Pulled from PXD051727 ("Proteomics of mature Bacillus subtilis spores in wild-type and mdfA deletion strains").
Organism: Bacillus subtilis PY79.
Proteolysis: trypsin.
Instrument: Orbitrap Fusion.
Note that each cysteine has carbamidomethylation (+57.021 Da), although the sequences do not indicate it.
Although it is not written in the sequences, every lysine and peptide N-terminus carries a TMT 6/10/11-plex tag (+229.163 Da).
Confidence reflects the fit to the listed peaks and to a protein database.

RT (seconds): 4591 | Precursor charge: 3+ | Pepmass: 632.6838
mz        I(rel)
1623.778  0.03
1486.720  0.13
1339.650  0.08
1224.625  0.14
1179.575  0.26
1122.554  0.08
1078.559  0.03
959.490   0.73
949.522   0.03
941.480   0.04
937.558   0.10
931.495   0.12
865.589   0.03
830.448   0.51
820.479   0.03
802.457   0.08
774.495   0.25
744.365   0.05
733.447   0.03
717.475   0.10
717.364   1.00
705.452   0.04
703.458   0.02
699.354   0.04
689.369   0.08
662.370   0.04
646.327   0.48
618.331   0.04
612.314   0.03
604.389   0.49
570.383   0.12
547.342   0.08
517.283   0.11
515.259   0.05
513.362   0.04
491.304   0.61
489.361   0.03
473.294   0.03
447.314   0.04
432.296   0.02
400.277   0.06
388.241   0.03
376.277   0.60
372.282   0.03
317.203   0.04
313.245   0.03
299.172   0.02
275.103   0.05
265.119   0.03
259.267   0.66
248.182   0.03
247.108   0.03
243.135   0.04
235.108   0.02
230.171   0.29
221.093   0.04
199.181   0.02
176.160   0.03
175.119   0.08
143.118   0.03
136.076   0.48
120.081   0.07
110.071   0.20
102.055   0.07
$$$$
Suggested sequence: SAEEALEYGLIDK - 99%
Mods: only the fixed ones; Precursor error: +0.1 ppm; Intensity explained: 73%; Protein: ATP-dependent Clp protease proteolytic subunit (clpP, P80244); Species: Bacillus subtilis; Stretches of unproven order: none
Peak labels:
  717.36 b(5)
  959.49 b(7)
  491.30 y(2)
  376.28 y(1)
  830.45 b(6)
  604.39 y(3)
  646.33 b(4)
  136.08 imm(Y)
  230.17 tag ion
  1179.58 b(9)
  774.50 y(5)
  931.50 a(7)
  517.28 b(3)
  717.48 y(4)
  937.56 y(6)
  689.37 a(5)
  802.46 a(6)
  1122.55 b(8)
  102.06 imm(E)
  243.14 internal-LE
  618.33 a(4)
  221.09 internal-YG
  699.35 b(5)-H2O
  941.48 b(7)-H2O
  317.20 b(1)
  388.24 b(2)
  473.29 y(2)-H2O